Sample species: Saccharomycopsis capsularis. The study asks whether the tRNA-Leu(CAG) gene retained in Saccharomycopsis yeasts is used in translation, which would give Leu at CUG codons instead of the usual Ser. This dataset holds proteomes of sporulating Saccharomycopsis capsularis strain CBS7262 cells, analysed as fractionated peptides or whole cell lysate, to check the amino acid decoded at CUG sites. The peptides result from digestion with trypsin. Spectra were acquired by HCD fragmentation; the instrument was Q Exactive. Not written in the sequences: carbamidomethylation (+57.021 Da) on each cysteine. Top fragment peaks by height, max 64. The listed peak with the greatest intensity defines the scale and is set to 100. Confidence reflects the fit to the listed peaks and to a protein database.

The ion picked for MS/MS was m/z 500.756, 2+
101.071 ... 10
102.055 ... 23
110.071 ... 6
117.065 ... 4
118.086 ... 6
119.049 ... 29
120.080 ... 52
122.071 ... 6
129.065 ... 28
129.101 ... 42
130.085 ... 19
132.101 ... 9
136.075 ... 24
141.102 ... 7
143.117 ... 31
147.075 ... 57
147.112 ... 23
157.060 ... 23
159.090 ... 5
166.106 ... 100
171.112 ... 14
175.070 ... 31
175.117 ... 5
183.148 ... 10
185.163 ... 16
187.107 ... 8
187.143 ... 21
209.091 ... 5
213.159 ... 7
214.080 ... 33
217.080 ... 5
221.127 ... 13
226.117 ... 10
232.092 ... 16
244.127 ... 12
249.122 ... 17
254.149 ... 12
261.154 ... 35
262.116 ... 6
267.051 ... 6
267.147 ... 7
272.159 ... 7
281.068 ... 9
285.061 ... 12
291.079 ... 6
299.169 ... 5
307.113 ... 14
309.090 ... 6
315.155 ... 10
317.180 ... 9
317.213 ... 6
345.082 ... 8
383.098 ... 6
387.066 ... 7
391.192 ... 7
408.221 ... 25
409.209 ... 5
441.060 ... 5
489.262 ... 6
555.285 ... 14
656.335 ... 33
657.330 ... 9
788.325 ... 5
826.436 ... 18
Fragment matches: 147.11 y1, 261.15 y2, 408.22 y3, 555.29 y4, 656.34 y5, 826.44 y7, 175.07 b2, 232.09 b3, 129.10 y1-H2O, 130.09 y1-NH3, 244.13 y2-NH3, 391.19 y3-NH3, 157.06 b2-H2O, 214.08 b3-H2O, 147.08 a2, 254.15 int. GLT-H2O, 272.16 int. GLT, 120.08 F immonium
First choice: SSGLTFFNK 0.99
Mods: none; Chemical formula: C46H69N11O14; Calculated monoisotopic mass: 999.5025 Da; Explained intensity: 45%; Source protein: Endonuclease (DASC09_031080, A0AAV5QLX7); Location: 284-292; Precursor neutral mass: 999.497 Da